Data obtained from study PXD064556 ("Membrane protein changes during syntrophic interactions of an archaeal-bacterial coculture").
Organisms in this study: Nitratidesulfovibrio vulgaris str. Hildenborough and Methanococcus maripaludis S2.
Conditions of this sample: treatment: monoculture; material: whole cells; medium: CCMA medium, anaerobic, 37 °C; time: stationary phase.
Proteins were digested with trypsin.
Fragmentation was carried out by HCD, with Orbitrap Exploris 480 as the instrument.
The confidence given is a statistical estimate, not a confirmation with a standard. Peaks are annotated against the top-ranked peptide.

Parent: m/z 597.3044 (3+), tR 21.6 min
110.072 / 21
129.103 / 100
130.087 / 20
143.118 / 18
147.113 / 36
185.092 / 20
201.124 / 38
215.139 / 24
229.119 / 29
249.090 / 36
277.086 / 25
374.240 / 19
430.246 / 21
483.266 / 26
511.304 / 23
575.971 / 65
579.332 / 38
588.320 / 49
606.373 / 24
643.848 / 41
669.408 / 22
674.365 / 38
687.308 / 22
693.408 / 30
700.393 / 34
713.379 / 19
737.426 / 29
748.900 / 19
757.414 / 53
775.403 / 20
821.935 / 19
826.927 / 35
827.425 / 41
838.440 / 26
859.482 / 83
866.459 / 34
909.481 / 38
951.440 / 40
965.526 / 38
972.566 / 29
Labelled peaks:
110.07,imm(H)
129.10,y1-H2O
130.09,y1-NH3
147.11,y1
249.09,a2
277.09,b2
374.24,y3
430.25,y7²⁺
511.30,y4
575.97,precursor-CH4SO³⁺
579.33,y10²⁺
643.85,y11²⁺
674.37,y5
700.39,y12²⁺
748.90,y13-NH3²⁺
757.41,y13²⁺
821.94,y14²⁺
859.48,y7
972.57,y8
Candidate peptides:
- M(ox)ENLENALGKYHNIK (prob. 0.99)
PTMs: oxidation on M1 | Molecular formula: C77H124N22O25S | Calculated monoisotopic mass: 1788.8829 Da | Share of listed intensity explained: 54% | Protein match: CBS domain-containing protein (MMP0101, Q6M117) | Position in protein: 1-15 | Organism: Methanococcus maripaludis | Order not shown by the fragments: N6-A7, G9-K10, N13-I14